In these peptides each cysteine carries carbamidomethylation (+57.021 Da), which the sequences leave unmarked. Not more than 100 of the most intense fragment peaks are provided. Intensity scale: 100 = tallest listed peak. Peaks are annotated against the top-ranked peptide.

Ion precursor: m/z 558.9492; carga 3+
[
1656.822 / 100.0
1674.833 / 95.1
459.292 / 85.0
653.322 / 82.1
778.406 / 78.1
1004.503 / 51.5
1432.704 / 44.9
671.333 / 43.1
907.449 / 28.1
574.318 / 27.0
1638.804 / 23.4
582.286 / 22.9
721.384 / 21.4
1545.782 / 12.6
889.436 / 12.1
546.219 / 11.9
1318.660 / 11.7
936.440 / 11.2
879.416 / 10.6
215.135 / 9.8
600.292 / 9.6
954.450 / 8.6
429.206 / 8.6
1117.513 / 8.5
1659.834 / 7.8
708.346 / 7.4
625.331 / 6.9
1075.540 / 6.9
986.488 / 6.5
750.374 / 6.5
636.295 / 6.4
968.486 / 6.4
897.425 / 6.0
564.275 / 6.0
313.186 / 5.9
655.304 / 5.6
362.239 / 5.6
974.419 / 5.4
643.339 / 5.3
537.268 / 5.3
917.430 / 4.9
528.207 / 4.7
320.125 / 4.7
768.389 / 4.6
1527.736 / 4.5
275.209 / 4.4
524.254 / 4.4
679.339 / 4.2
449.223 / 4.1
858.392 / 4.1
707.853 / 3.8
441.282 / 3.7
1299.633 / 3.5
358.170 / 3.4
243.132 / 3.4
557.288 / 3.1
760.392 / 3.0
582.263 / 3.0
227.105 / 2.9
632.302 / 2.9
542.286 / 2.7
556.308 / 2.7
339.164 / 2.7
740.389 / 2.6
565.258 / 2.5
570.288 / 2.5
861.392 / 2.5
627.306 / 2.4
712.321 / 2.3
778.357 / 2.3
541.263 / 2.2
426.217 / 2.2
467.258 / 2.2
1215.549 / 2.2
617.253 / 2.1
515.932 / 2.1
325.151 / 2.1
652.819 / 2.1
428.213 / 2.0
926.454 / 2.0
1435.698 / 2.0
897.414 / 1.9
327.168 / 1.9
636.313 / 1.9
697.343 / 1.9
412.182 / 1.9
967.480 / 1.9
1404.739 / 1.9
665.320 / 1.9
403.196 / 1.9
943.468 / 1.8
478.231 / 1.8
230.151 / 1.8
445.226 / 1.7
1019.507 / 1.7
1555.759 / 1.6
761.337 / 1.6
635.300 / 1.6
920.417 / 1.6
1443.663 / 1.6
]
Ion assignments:
1674.83	p+
459.29	y4+
653.32	b6-H2O+
778.41	y7+
1004.50	y9+
1432.70	y13+
671.33	b6+
907.45	y8+
574.32	y5+
582.29	b5-H2O+
721.38	y6+
1545.78	y14+
889.44	y8-H2O+
546.22	internal-PEGFD
1318.66	y12+
936.44	b9-H2O+
879.42	b8-H2O+
600.29	b5+
954.45	b9+
429.21	internal-NKDA
708.35	y13-NH3++
1075.54	y10+
986.49	y9-H2O+
750.37	b7-H2O+
897.43	b8+
313.19	internal-PSK
362.24	y3+
643.34	a6+
320.13	internal-GFD
768.39	b7+
275.21	y2+
449.22	b8++
707.85	y13-H2O++
441.28	y4-H2O+
358.17	internal-NKD
243.13	b2+
557.29	y5-NH3+
760.39	y7-H2O+
556.31	y5-H2O+
339.16	b3-H2O+
740.39	a7+
467.26	b4-H2O+
515.93	y14+++
428.21	internal-DPSK
926.45	a9+
327.17	b6-H2O++
230.15	y4++
445.23	y8-H2O++
Shortlist:
  ELNKDAPEGFDPSKK, probability 0.99
PTMs: none | Precursor error: -0.2 ppm | Protein match: Outer membrane chaperone Skp (OmpH) (Amuc_0405, B2UND1) | Protein positions: 183-197 | Taxon: Akkermansia muciniphila | Observed mass: 1673.826 Da

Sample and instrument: Biological source: Akkermansia muciniphila ATCC BAA-835. Experimental condition: strain: ATCC BAA-835; treatment: monoculture; medium: BHI base medium; material: cell pellet; time: 24 h. The peptides come from proteins digested with trypsin. Data acquired on timsTOF Pro.